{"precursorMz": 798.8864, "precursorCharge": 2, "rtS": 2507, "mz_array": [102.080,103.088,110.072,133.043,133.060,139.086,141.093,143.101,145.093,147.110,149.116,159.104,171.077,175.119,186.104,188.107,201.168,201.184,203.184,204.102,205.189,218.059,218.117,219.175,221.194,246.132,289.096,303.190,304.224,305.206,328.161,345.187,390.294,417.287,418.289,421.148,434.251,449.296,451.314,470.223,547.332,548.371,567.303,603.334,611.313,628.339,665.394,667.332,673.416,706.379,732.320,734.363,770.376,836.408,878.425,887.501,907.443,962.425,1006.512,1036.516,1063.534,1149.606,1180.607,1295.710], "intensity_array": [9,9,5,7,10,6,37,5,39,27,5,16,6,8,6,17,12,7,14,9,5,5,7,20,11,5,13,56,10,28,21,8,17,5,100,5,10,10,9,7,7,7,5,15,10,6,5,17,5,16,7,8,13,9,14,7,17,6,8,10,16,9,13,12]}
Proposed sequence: (itraq8)-EIC(cam)EAVGLC(cam)GAN
Assignment confidence: probable, 90%
Mass error: -0.5 ppm; Matched intensity: 11%; Cleavages seen: 8 of 11; Specificity: one end was not made by the enzyme
Ion assignments: [(133.04, "imm. C(cam)"), (133.06, "y1"), (421.15, "y4"), (434.25, "b1"), (547.33, "b2"), (836.41, "b4"), (907.44, "b5"), (1006.51, "b6"), (1063.53, "b7")]

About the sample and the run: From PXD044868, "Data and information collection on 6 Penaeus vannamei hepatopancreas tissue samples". In terms of species, the sample is from Penaeus vannamei. Experimental condition: material: hepatopancreas; treatment: white spot syndrome virus infection; time: 12 h post infection. For digestion, trypsin was used. The measurements were made on Q Exactive HF.